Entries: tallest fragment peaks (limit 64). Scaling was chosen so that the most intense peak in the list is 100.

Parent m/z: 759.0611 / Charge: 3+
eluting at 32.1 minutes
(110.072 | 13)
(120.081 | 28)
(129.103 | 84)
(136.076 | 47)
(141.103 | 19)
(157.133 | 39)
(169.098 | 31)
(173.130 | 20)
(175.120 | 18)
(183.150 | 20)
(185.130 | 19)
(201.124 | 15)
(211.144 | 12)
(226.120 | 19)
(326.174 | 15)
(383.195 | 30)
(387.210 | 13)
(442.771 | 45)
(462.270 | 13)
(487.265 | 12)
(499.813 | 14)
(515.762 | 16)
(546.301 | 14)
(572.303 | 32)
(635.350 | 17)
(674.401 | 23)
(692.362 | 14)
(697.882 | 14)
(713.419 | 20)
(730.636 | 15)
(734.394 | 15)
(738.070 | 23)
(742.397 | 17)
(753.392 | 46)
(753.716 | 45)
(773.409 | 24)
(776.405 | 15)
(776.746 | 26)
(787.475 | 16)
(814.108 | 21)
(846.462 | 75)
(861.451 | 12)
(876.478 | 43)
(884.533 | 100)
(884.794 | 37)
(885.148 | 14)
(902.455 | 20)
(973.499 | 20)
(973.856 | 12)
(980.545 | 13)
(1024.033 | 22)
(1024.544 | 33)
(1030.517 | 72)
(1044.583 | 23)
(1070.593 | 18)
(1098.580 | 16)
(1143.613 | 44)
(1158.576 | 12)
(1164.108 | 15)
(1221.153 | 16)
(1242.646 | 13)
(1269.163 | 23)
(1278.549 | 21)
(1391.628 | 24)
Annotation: y1 +R at 175.120, y5 at 546.301, y6 +K at 674.401, y7 +L at 787.475, y8 +P at 884.533, y8^2 at 442.771, y18^2 at 1024.033, b11 at 1278.549, b12 +L at 1391.628, precursor-17^3 at 753.392, imm. F at 120.081
Proposed peptide: NNSDDSRVWGFLPLKNVTGR
Confidence: good, 90%
Other possibilities: n/a
Formula: C99H155N31O31
Calculated mass: 2274.1505 Da
Mass error: +4.8 ppm
Cleavages seen: 7 of 19
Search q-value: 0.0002
From protein: Signal peptidase I (DEACI_2613, A0A8S0WGJ5)
Location: 146-165
Protein's organism: Acididesulfobacillus acetoxydans
Precursor neutral mass: 2274.161 Da

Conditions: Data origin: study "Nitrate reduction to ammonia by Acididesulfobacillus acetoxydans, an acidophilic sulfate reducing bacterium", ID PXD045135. The sample material stems from Acididesulfobacillus acetoxydans. Experimental condition: strain: DSM 29876; material: cells; medium: anoxic basal medium with glycerol and yeast extract; time: mid-exponential phase; treatment: sulfate as electron acceptor (20 mM sulfate). Protease for the digest: trypsin. How were the spectra acquired? On Orbitrap Exploris 480, using HCD.